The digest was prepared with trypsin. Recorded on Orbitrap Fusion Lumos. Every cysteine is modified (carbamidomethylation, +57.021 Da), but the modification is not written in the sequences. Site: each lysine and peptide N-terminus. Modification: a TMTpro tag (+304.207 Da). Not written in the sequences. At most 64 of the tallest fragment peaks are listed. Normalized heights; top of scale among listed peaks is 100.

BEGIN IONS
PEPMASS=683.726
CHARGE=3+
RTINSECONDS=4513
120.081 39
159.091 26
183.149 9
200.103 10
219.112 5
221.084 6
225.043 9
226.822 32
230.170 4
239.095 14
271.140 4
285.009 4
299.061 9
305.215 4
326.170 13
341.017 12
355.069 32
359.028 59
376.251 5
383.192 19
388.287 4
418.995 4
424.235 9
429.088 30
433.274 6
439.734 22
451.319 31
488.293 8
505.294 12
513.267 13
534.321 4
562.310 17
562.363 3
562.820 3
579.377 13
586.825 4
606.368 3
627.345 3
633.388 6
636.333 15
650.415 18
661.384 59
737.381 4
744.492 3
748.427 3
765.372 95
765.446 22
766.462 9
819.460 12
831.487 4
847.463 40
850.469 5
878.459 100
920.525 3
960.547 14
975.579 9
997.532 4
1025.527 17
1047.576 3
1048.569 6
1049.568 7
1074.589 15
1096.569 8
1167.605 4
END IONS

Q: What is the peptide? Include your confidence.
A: QEVWINPIDAQK
Est. probability: 99%

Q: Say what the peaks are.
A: b3 = 661.384, b4 = 847.463, y1 = 451.319, Imm-W = 159.091, y4 = 765.446, y3 = 650.415, b2 = 562.310, b6 = 1074.589, b5 = 960.547, y2 = 579.377, int(PID) = 326.170, y6 = 975.579, y6²⁺ = 488.293, a3 = 633.388, b1 = 433.274, intact tag = 305.215, a2 = 534.321

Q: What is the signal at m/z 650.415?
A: At m/z 650.415: y3, corresponding to the last 3 residues (AQK), charge 1+.

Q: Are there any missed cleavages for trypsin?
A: Zero missed sites.

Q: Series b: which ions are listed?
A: b1, b2, b3, b4, b5 and b6.